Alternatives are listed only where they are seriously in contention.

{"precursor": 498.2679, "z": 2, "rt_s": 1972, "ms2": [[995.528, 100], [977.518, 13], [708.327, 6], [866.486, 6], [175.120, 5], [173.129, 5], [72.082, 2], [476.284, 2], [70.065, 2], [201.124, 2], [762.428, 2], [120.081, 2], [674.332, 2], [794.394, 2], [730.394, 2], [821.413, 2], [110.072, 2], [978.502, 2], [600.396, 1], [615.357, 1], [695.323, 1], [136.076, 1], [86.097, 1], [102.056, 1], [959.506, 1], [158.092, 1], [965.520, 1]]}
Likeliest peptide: ESFRSITR [90%]
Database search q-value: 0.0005; Precursor neutral mass: 994.521 Da; Order not fixed by the main ion series: S2-R4, S5-T7
Peak annotations: y1 175.12; y4 476.28; y7 866.49; b7 821.41; y1-NH3 158.09; y5-NH3 615.36; y6-NH3 762.43; a1 102.06; p 995.53; imm(L/I) 86.10; imm(F) 120.08

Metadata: This one is from Homo sapiens. Sample conditions: extract: MHC class I immunoprecipitated peptides. The peptides were not produced by a protease digestion step. For these measurements the instrument was orbitrap.